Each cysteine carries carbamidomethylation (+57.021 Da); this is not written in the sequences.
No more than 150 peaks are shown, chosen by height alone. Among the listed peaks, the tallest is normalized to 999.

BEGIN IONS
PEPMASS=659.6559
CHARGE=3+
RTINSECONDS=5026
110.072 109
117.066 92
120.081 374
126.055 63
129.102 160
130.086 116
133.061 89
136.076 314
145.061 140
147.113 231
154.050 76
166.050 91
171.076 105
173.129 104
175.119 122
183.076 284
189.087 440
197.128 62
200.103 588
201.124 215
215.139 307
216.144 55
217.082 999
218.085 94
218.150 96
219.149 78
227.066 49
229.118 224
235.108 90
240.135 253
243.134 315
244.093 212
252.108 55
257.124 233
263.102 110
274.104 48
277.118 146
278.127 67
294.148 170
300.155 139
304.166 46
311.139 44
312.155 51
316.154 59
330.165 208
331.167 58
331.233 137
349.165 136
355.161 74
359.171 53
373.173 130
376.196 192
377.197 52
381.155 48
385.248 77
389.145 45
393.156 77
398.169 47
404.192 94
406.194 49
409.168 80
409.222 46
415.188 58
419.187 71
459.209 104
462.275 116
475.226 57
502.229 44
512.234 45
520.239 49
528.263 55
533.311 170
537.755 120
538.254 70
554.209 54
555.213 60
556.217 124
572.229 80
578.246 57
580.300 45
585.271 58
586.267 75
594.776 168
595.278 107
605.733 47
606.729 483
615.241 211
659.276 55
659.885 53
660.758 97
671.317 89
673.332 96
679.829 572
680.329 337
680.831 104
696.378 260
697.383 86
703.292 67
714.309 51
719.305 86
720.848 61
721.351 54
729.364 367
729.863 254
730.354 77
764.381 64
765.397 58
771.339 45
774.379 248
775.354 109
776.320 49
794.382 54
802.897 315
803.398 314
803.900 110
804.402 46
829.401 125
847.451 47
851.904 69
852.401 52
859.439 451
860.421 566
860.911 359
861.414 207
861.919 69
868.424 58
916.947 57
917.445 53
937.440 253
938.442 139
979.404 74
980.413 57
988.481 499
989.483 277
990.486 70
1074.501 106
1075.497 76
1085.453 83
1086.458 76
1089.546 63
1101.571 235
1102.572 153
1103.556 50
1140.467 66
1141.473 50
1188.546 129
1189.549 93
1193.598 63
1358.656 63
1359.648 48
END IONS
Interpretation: GSLDFVGINHYTTYYAR [99%]
Mods: none | Formula: C91H129N23O27 | Cleavages seen: 11 of 16 | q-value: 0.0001 | Observed mass: 1975.946 Da | Residues whose order the peaks leave open: G1-S2, L3-D4, G7-I8, T13-Y14, Y15-A16
Interpreted peaks: 110.072: imm. H, 117.066: a2+, 120.081: imm. F, 136.076: imm. Y, 145.061: b2+, 175.119: y1+, 240.135: b3-H2O+, 304.166: FVG internal, 316.154: SLD internal, 355.161: b4-H2O+, 373.173: b4+, 398.169: YYA internal, 409.222: y3+, 502.229: b5-H2O+, 520.239: b5+, 537.755: y8++, 538.254: y8++ isotope, 586.267: y9-NH3++, 594.776: y9++, 595.278: y9++ isotope, 671.317: y11-NH3++, 673.332: y5+, 679.829: y11++, 680.329: y11++ isotope, 680.831: y11++ 2nd isotope, 720.848: y12-NH3++, 721.351: y12-NH3++ isotope, 729.364: y12++, 729.863: y12++ isotope, 774.379: y6+, 794.382: y13-NH3++, 802.897: y13++, 803.398: y13++ isotope, 803.900: y13++ 2nd isotope, 804.402: y13++ 3rd isotope, 851.904: y14-NH3++, 852.401: y14-NH3++ isotope, 916.947: y15++, 917.445: y15++ isotope, 937.440: y7+, 938.442: y7+ isotope, 1074.501: y8+, 1075.497: y8+ isotope, 1188.546: y9+, 1189.549: y9+ isotope, 1358.656: y11+

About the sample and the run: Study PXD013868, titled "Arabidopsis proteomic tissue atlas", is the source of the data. Organism of origin: Arabidopsis thaliana. The sample: strain: Columbia-0; genotype: wild type. Proteins were cut into peptides with trypsin. Instrument: Q Exactive HF, HCD.